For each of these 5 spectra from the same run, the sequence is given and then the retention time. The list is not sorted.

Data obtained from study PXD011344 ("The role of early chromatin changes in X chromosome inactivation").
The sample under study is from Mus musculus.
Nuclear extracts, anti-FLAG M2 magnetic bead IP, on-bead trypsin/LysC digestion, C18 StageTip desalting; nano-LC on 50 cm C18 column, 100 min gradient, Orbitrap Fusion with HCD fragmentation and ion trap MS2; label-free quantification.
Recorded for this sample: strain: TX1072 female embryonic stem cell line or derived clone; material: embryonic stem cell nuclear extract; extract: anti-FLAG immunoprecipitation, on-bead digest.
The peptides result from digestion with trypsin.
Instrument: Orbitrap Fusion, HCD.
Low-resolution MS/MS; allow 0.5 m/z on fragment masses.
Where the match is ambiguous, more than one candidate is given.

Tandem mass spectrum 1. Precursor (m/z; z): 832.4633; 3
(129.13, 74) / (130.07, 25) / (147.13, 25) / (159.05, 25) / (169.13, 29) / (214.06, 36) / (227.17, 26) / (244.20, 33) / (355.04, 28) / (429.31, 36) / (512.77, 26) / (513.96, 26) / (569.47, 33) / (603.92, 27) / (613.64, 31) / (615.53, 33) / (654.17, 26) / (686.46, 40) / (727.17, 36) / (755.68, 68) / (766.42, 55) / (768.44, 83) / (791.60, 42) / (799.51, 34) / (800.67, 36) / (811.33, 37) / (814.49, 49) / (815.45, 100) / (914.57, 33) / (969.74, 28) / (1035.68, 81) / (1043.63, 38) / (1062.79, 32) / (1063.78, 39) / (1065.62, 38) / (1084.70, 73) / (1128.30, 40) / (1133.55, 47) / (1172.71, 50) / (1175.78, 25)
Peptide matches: {"LKESSHSGVVLSVEEVEAGLKGLK": "99%"}
Assigned peaks:
  129.13 y1-18
  147.13 y1
  159.05 y3^2
  512.77 b10^2
  569.47 b11^2
  603.92 b12-18^2 or b17^3
  615.53 y6
  686.46 y7
  727.17 b14^2 or b21^3
  791.60 b15^2
  815.45 y8
  914.57 y9
  969.74 b19^2
  1043.63 y10
  1172.71 y11
Recorded at 55.8 min

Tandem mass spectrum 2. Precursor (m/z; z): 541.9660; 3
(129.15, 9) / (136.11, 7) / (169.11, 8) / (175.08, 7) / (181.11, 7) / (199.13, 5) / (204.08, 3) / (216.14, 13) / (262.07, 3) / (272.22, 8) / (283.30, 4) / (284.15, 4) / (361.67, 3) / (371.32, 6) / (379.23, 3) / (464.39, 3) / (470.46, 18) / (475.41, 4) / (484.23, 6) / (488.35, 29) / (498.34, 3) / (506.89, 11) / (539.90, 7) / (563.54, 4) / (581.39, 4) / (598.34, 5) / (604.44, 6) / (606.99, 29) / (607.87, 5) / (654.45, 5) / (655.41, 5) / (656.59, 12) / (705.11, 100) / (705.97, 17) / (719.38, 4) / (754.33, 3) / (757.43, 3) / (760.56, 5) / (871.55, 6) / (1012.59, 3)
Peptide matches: {"SQPVSLPEELNRVR": "99%"}
Assigned peaks:
  175.08 y1
  199.13 b2-17
  216.14 b2
  470.46 y12^3
  475.41 b9-18^2
  484.23 b9^2
  506.89 y8^2
  563.54 y9^2
  606.99 y10^2
  656.59 y11^2
  705.11 y12^2
  1012.59 y8
Recorded at 39.7 min

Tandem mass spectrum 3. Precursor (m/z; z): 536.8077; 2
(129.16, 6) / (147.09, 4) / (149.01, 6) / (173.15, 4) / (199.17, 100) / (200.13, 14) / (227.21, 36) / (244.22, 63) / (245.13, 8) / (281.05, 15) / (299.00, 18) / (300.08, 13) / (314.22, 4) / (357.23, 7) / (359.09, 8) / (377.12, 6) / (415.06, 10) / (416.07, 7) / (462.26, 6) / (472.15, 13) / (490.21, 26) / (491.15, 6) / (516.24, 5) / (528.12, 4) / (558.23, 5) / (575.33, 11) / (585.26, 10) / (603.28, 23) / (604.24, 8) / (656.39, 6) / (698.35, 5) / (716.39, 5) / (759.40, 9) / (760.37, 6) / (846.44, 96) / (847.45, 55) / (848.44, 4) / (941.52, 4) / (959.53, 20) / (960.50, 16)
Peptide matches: {"ILSCGELIPK": "99%"}
Assigned peaks:
  129.16 y1-18
  147.09 y1
  199.17 a2
  227.21 b2
  244.22 y2
  314.22 b3
  357.23 y3
  575.33 a6
  585.26 b6-18
  603.28 b6
  604.24 b6 iso1
  656.39 y6
  698.35 b7-18
  716.39 b7
  759.40 y7
  760.37 y7 iso1
  846.44 y8
  847.45 y8 iso1
  941.52 y9-18
  959.53 y9
  960.50 y9 iso1
Recorded at 55.1 min

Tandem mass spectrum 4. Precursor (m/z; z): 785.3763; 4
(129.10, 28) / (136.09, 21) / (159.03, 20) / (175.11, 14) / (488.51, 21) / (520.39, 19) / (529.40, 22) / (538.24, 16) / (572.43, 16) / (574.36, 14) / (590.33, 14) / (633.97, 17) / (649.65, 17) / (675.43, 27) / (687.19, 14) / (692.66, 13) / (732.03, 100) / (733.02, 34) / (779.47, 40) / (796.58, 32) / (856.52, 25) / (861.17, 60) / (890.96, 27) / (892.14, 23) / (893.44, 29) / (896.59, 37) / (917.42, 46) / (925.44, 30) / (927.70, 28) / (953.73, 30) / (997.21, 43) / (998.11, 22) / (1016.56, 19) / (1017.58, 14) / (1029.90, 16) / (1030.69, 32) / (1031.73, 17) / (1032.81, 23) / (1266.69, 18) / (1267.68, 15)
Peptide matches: {"STGQQAAADGSTASNAEEPVSYVDGESLKLR": "99%"}
Assigned peaks:
  136.09 immonium Y
  175.11 y1
  529.40 y4
  538.24 b12^2
  590.33 y10^2
  633.97 y11^2
  732.03 y13^2
  796.58 y14^2
  861.17 y15^2
  896.59 y16^2
  917.42 y8
  953.73 y17^2
  997.21 y18^2
  1016.56 y9
  1017.58 y9 iso1
  1032.81 y19^2
  1266.69 y11
  1267.68 y11 iso1
Recorded at 51.8 min

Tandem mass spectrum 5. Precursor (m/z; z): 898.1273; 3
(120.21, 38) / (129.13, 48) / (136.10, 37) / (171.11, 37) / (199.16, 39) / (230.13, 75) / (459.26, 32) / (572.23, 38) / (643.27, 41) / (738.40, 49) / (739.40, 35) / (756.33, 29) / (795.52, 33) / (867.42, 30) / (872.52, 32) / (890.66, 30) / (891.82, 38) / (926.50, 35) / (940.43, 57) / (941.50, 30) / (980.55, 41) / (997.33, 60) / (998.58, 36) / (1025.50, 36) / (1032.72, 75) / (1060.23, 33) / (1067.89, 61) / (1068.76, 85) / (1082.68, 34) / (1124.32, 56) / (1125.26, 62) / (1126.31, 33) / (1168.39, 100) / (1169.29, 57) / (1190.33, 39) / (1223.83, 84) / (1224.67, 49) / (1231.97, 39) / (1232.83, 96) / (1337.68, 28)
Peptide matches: {"TQQSLAAIVDSLKLDEIEPYSSER": "99%"}
Assigned peaks:
  136.10 immonium Y
  230.13 b2
  738.40 y6
  795.52 b8-18
  867.42 y7
  940.43 y16^2
  980.55 y8
  997.33 y17^2
  1032.72 y18^2
  1067.89 y19^2
  1168.39 y21^2
  1231.97 y22^2
  1337.68 y11
Recorded at 92.6 min